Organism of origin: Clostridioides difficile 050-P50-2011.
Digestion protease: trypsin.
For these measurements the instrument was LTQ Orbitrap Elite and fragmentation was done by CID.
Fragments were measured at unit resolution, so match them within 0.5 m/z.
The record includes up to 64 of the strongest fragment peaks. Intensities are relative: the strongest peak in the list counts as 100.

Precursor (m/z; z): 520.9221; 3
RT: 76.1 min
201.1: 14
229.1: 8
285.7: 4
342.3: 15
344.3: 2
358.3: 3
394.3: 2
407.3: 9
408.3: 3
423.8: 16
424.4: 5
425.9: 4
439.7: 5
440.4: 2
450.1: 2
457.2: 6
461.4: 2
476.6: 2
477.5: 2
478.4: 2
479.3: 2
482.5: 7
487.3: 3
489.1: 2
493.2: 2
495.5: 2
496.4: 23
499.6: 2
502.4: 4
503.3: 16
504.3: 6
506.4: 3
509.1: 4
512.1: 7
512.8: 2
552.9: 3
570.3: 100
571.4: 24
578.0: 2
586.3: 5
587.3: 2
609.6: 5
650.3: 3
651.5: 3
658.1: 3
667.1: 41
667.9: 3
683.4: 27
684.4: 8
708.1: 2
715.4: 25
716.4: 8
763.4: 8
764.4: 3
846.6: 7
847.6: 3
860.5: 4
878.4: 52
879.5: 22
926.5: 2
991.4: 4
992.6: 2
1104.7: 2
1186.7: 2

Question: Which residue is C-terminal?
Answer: Residue: lysine (K).

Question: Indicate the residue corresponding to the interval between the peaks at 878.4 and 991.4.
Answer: The gap is 113.0, which matches leucine or isoleucine (L/I), residue mass 113.1.

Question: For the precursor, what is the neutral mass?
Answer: The expression (m/z − 1.00728) × 3 evaluates to 1559.744 Da.

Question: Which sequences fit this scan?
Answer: DIDIEEYIYM(+15.99)IK
Posterior probability: 99%
Runners-up: none close

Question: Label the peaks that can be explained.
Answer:
- 407.3: y3 +M(+15.99)IK
- 570.3: y4 +Y
- 285.7: y4++
- 683.4: y5 +I
- 342.3: y5++
- 846.6: y6 +Y
- 423.8: y6++
- 1104.7: y8 +EE
- 552.9: y8++
- 667.1: y10++ +DI
- 229.1: b2 +DI
- 344.3: b3 +D
- 457.2: b4 +I
- 586.3: b5 +E
- 715.4: b6 +E
- 358.3: b6++
- 878.4: b7 +Y
- 991.4: b8 +I
- 496.4: b8++
- 487.3: b8-H2O++
- 201.1: a2
- 408.3: y3 iso1
- 571.4: y4 iso1
- 587.3: b5 iso1
- 684.4: y5 iso1
- 716.4: b6 iso1
- 847.6: y6 iso1
- 879.5: b7 iso1
- 992.6: b8 iso1

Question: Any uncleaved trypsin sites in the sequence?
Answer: Missed sites: 0.